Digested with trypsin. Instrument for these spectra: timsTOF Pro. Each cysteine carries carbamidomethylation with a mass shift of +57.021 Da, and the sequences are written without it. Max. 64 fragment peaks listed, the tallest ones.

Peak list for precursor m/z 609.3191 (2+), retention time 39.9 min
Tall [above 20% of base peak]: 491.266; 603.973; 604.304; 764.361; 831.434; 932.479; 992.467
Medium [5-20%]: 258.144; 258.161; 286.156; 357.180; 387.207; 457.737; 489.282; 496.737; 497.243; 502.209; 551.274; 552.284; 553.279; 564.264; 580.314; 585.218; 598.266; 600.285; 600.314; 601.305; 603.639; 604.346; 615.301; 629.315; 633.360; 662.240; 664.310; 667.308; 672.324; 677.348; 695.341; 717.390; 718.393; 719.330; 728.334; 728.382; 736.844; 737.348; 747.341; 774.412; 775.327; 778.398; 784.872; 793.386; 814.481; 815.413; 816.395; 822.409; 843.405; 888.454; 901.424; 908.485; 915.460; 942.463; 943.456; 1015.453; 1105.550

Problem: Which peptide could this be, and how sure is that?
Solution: VWTGGLDNTVR (confidence 0.99)

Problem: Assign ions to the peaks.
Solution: a2 = 258.161 | b2 = 286.156 | b3 = 387.207 | y9-H2O^2 = 457.737 | y4 = 489.282 | y10-NH3^2 = 551.274 | parent-H2O^2 = 600.314 | y5 = 604.304 | y6 = 717.390 | y7 = 774.412 | y8 = 831.434 | b8 = 843.405 | y9-NH3 = 915.460 | y9 = 932.479
Looks chimeric with: LLCNNICLAK [z=2] - y4 = 491.266 | y5 = 604.346 | y6 = 718.393 | b6 = 728.382 | y8 = 992.467 | y9 = 1105.550